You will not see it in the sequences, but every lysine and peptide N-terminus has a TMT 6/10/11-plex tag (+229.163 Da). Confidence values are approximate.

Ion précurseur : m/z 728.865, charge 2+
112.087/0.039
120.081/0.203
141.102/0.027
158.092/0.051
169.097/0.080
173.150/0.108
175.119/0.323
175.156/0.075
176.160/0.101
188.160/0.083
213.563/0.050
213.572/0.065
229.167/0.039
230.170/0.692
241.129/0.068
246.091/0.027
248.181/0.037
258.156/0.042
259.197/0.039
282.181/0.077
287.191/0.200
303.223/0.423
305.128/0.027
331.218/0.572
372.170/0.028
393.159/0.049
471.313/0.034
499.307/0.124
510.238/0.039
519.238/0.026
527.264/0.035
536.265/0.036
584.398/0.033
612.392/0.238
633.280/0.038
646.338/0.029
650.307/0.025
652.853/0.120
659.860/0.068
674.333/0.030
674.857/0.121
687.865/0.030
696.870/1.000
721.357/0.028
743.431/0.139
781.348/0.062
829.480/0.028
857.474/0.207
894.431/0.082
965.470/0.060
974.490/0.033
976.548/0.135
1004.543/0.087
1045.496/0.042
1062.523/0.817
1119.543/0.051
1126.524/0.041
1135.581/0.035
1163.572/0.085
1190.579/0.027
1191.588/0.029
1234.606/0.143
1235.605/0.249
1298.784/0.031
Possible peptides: {"TPALMNFMM(ox)R": "95%"}
Formula: C60[13C]4H106N15[15N]O16S3; Calculated monoisotopic mass: 1455.7239 Da; Matched intensity: 72%; Backbone bonds with an ion: 8 of 9; Precursor neutral mass: 1455.715 Da; Order taken from the database: P2-A3
Identified fragments:
m/z 696.870: precursor-64^2
m/z 1062.523: y9-64
m/z 230.170: tag ion
m/z 331.218: b1
m/z 303.223: a1
m/z 175.119: y1
m/z 612.392: b4
m/z 857.474: b6
m/z 120.081: imm. F
m/z 743.431: b5
m/z 976.548: a7
m/z 499.307: b3
m/z 1004.543: b7
m/z 894.431: y7-64
m/z 282.181: int PAL
m/z 781.348: y6-64
m/z 965.470: y8-64
m/z 158.092: y1-17
m/z 393.159: int MNF
m/z 258.156: y2-64
m/z 1126.524: y9
m/z 112.087: imm. R-17
m/z 536.265: y4-64
m/z 527.264: int PALMN
m/z 1135.581: b8
m/z 471.313: a3
m/z 584.398: a4
m/z 674.333: int PALMNF
m/z 829.480: a6
m/z 305.128: y2-17
m/z 650.307: y5-64

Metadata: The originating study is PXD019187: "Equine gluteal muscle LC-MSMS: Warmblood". The sample was taken from Equus caballus. Conditions of this sample: strain: Warmblood; material: gluteus medius muscle; mixed groups: myofibrillar myopathy and control horses in one TMT10 set; extract: RIPA buffer protein extract, tryptic peptides. Enzyme: trypsin. The peptides were measured on Q Exactive HF.